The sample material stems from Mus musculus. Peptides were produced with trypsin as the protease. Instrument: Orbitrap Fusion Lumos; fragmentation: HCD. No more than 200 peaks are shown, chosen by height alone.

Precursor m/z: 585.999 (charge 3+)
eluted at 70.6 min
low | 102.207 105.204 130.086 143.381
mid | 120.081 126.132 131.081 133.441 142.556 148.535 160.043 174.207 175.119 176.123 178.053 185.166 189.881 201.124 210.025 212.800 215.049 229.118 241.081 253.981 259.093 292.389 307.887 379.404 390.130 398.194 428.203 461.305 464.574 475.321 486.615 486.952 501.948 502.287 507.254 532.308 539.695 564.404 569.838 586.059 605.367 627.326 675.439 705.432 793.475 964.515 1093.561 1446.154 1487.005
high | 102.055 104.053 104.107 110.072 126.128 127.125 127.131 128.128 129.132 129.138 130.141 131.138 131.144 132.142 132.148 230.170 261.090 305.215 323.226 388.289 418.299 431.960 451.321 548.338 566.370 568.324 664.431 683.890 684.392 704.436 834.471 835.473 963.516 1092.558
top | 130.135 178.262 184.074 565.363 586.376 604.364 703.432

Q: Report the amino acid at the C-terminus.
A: Lysine, written K.

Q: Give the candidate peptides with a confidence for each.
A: [TMTpro]-LGEVMEEVNK[TMTpro] (confidence 0.99)

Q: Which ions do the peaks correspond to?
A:
* 703.432 = b4
* 604.364 = b3
* 565.363 = y2
* 130.135 = reporter
* 704.436 = b4 iso1
* 451.321 = y1
* 834.471 = b5
* 129.138 = reporter
* 130.141 = reporter
* 128.128 = reporter
* 126.128 = reporter
* 131.138 = reporter
* 132.148 = reporter
* 131.144 = reporter
* 127.125 = reporter
* 129.132 = reporter
* 104.053 = imm(M)
* 132.142 = reporter
* 566.370 = y2 iso1
* 127.131 = reporter
* 664.431 = y3
* 102.055 = imm(E)
* 1092.558 = b7
* 963.516 = b6
* 261.090 = internal ME
* 305.215 = cleaved tag
* 835.473 = b5 iso1
* 548.338 = y2-NH3
* 418.299 = b1
* 605.367 = b3 iso1
* 259.093 = internal EE
* 1093.561 = b7 iso1
* 793.475 = y4
* 201.124 = internal EV-CO
* 964.515 = b6 iso1
* 675.439 = a4
* 475.321 = b2
* 229.118 = internal EV
* 126.132 = reporter
* 241.081 = internal EE-H2O

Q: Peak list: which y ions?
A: y1, y2, y3 and y4.

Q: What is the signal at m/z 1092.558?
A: Ion: b7. m/z: 1092.558. Corresponds to the first 7 residues (LGEVMEE), charge 1+.

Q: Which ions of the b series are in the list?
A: b1, b2, b3, b4, b5, b6 and b7.